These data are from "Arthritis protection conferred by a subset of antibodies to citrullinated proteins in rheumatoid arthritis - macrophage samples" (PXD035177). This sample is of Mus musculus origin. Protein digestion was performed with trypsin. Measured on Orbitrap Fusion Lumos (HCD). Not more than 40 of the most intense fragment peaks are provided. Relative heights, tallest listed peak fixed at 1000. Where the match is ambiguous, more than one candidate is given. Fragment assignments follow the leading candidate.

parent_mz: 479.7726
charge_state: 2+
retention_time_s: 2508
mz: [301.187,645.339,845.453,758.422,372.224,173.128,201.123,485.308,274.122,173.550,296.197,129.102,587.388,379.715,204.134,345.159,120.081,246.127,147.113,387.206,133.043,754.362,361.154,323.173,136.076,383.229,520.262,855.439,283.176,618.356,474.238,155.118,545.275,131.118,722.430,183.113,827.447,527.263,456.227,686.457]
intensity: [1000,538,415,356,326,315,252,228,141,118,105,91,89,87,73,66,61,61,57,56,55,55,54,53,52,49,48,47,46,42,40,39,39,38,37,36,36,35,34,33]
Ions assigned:
y(3) 301.187
y(6) 645.339
y(8) 845.453
y(7) 758.422
y(4) 372.224
a(2) 173.128
b(2) 201.123
y(5) 485.308
LC[Carbamidomethyl] internal 274.122
b(3)-H2O 296.197
y(1)-H2O 129.102
y(7)^2 379.715
y(2) 204.134
C[Carbamidomethyl]IA internal 345.159
LC[Carbamidomethyl]-CO internal 246.127
y(1) 147.113
LC[Carbamidomethyl]I internal 387.206
Imm-C(cam) 133.043
SLC[Carbamidomethyl] internal 361.154
y(6)^2 323.173
y(3)-H2O 283.176
b(4) 474.238
b(2)-H2O 183.113
y(8)-H2O 827.447
b(4)-H2O 456.227
Candidates:
1. LSLC[Carbamidomethyl]IAPGK (very strong, 99%)
Modifications: carbamidomethylation on C4; Formula: C42H75N11O12S; Backbone bonds with an ion: 8 of 8; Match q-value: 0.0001; From protein: Three-prime repair exonuclease 1 (Trex1, Q91XB0); Residues: 67-75; Observed mass: 957.531 Da; Order taken from the database: none
Probable second peptide in the scan: RHPEYAVSVLLR (3+), giving b(4) 520.262, y(5) 587.388, y(6) 686.457, b(6) 754.362